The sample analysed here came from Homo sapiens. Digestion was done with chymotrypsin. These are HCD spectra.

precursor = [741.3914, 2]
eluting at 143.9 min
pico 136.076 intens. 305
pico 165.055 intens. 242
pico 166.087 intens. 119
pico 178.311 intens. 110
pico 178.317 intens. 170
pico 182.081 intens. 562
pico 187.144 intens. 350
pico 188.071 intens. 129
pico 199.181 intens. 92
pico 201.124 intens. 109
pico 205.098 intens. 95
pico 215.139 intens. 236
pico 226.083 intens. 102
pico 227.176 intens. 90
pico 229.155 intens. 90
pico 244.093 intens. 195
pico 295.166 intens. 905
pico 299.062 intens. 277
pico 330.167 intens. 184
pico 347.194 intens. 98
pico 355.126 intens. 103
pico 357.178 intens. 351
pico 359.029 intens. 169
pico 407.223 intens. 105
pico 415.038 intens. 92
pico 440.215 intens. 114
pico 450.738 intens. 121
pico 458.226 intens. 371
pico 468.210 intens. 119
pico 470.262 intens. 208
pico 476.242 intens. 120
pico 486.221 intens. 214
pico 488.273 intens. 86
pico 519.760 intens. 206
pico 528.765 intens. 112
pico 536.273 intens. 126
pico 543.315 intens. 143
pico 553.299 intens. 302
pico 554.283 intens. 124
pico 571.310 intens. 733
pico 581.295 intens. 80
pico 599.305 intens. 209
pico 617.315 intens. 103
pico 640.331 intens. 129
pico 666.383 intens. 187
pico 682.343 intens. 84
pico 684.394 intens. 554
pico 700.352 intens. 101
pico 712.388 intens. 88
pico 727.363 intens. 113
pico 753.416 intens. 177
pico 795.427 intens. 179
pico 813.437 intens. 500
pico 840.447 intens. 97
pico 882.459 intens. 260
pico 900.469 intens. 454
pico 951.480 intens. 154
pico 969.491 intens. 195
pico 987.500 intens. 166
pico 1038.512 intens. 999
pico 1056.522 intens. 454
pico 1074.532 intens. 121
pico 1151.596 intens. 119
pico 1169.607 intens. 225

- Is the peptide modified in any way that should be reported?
  No, none.

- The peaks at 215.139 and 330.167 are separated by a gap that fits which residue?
  For a gap of 115.028, the match is aspartate (D), with residue mass 115.027.

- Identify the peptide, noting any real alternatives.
  TLDQIIESSSIIY
Confidence in the match: 99%

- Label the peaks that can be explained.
  136.076,immonium Y
182.081,y1
187.144,a2
199.181,int II-CO
201.124,int SI
215.139,b2
227.176,int II
244.093,int DQ
295.166,y2
330.167,b3
357.178,int LDQ
440.215,b4-H2O
458.226,b4
470.262,int LDQI
543.315,a5
553.299,b5-H2O
554.283,b5-NH3
571.310,b5
666.383,b6-H2O
684.394,b6
795.427,b7-H2O
813.437,b7
882.459,b8-H2O
900.469,b8
969.491,b9-H2O
987.500,b9
1056.522,b10-H2O
1074.532,b10
1169.607,b11-H2O

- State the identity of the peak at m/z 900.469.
  That peak, m/z 900.469, is b8: the first 8 residues (TLDQIIES), charge 1+.